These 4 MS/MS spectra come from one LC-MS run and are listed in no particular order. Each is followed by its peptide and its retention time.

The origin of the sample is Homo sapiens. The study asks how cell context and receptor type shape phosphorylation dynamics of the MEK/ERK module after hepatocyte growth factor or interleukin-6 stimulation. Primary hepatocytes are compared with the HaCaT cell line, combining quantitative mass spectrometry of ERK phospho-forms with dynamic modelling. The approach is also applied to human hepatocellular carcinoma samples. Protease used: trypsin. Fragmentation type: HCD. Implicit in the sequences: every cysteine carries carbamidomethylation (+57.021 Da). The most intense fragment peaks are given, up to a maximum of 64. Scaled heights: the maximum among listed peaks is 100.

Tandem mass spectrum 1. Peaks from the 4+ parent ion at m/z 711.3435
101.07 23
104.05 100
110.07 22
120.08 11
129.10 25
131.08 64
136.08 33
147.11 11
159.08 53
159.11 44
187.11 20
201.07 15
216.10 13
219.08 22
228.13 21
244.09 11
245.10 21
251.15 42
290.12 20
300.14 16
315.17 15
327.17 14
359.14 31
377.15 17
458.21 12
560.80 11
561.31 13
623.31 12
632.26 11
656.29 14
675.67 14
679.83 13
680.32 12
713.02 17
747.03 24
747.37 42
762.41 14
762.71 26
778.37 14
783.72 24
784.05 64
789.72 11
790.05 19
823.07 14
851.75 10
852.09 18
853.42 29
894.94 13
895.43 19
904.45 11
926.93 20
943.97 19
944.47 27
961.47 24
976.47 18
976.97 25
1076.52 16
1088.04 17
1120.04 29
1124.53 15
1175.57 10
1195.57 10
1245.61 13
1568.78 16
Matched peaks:
  101.07 Imm-Q
  104.05 Imm-M
  110.07 Imm-H
  129.10 y1-H2O
  131.08 a2
  136.08 Imm-Y
  147.11 y1
  159.08 b2
  159.11 SV-CO internal
  187.11 SV internal
  201.07 MS-H2O internal
  216.10 QS internal
  219.08 MS internal
  228.13 VQ internal
  290.12 b3
  315.17 SVQ internal
  359.14 b4-H2O
  377.15 b4
  458.21 b5-H2O
  747.03 y19³⁺
  747.37 y19³⁺ iso1
  789.72 y20³⁺
  790.05 y20³⁺ iso1
  851.75 y22³⁺
  852.09 y22³⁺ iso1
  853.42 y14²⁺
  894.94 y15-CH4SO²⁺
  895.43 y23³⁺
  904.45 y7
  926.93 y15²⁺
  944.47 y16-CH4SO²⁺
  961.47 y8
  976.47 y16²⁺
  976.97 y16²⁺ iso1
  1076.52 y18²⁺
  1088.04 y19-CH4SO²⁺
  1120.04 y19²⁺
  1124.53 y9
  1175.57 y20-NH3²⁺
  1195.57 y10
  1568.78 y13
Possible peptides:
1) SAMSVQSSLVM[Oxidation]HPIYAYGSEEQRQK	99%
RT: 16.2 min

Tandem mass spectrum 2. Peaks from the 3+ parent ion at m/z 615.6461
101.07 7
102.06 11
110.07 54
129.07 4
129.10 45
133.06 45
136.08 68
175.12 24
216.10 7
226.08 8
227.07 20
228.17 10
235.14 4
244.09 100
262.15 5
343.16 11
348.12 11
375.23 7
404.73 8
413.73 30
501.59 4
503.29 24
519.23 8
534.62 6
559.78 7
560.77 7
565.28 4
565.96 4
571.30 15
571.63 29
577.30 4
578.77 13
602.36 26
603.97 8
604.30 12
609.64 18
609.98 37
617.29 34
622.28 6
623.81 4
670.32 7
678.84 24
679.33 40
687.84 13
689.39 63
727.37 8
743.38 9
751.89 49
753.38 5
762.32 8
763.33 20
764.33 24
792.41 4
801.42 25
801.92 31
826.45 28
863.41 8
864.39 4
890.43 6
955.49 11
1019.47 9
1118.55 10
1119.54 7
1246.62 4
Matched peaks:
  101.07 Imm-Q
  102.06 Imm-E
  110.07 Imm-H
  136.08 Imm-Y
  175.12 y1
  216.10 a2
  226.08 b2-H2O
  227.07 b2-NH3
  228.17 VK internal
  244.09 b2
  262.15 y2
  343.16 b3
  375.23 y3
  404.73 y7-H2O²⁺
  413.73 y7²⁺
  501.59 y12³⁺
  503.29 y4
  534.62 y13³⁺
  559.78 y9²⁺
  577.30 y14³⁺
  578.77 b9²⁺
  602.36 y5
  609.64 p-H2O³⁺
  609.98 p-NH3³⁺
  623.81 y10²⁺
  678.84 y11-H2O²⁺
  679.33 y11-NH3²⁺
  687.84 y11²⁺
  689.39 y6
  727.37 b6
  743.38 y12-NH3²⁺
  751.89 y12²⁺
  801.42 y13²⁺
  801.92 y13²⁺ iso1
  826.45 y7
  890.43 b7
  955.49 y8
  1019.47 b8
  1118.55 y9
  1246.62 y10
Possible peptides:
1) DQVKQQYEHSVQISR	99%
RT: 11.9 min

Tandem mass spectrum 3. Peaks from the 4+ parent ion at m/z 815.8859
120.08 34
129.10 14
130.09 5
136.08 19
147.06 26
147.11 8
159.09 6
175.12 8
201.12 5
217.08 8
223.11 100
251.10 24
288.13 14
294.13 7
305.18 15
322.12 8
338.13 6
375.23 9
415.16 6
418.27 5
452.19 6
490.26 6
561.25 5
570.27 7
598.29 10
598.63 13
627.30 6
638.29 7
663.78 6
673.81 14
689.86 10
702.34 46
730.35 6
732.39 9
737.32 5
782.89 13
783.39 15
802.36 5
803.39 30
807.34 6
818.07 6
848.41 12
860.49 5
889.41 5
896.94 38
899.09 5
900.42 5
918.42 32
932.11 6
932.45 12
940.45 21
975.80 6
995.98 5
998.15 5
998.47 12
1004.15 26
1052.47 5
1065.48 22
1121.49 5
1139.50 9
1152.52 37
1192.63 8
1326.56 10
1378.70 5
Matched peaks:
  120.08 Imm-F
  129.10 y1-H2O
  130.09 y1-NH3
  136.08 Imm-Y
  147.11 y1
  159.09 Imm-W
  201.12 y2-NH3
  217.08 SE internal
  223.11 a2
  251.10 b2
  305.18 y3
  338.13 b3
  415.16 PMGE internal
  418.27 y4
  561.25 b10-H2O²⁺
  598.29 y16³⁺
  598.63 y16³⁺ iso1
  627.30 y17³⁺
  689.86 y12²⁺
  732.39 y7
  782.89 y14²⁺
  783.39 y14²⁺ iso1
  848.41 y15²⁺
  860.49 y8
  896.94 y16²⁺
  899.09 y24³⁺
  932.11 y25³⁺
  932.45 y25³⁺ iso1
  940.45 y17²⁺
  995.98 y18-H2O²⁺
  1004.15 y27³⁺
  1052.47 b9
  1121.49 b10-H2O
  1139.50 b10
  1192.63 y11
  1378.70 y12
Possible peptides:
1) SYSEVSRNESLESPMGEWGFQKGQEISAK	99%
RT: 18.1 min

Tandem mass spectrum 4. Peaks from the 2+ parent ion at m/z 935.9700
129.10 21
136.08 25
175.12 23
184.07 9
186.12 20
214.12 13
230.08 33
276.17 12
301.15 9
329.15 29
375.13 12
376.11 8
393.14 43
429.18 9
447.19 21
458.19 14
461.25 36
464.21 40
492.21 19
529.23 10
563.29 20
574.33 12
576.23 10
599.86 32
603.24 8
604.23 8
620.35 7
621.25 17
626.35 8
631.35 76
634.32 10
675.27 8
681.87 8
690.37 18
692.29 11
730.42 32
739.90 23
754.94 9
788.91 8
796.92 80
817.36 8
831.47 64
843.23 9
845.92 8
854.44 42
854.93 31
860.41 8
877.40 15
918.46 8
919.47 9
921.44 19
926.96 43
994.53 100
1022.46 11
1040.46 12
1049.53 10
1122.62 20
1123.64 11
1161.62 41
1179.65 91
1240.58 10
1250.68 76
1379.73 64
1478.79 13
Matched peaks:
  136.08 Imm-Y
  175.12 y1
  186.12 GK internal
  214.12 NV internal
  230.08 N[Deamidated]N internal
  276.17 y2
  329.15 N[Deamidated]NV internal
  375.13 b3-H2O
  376.11 b3-NH3
  393.14 b3
  458.19 N[Deamidated]NVE internal
  461.25 y4
  464.21 a4
  492.21 b4
  574.33 y5
  603.24 b5-H2O
  604.23 b5-NH3
  621.25 b5
  631.35 y6
  675.27 b6-NH3
  690.37 y13²⁺
  692.29 b6
  730.42 y7
  739.90 y14²⁺
  796.92 y15²⁺
  831.47 y8
  845.92 y16-NH3²⁺
  877.40 b8
  926.96 p-H2O²⁺
  994.53 y9
  1022.46 b9-H2O
  1040.46 b9
  1122.62 y10
  1179.65 y11
  1240.58 b11
  1250.68 y12
  1379.73 y13
  1478.79 y14
Possible peptides:
1) YN[Deamidated]NVEAGKYTVGLGQTR	95%
RT: 15.5 min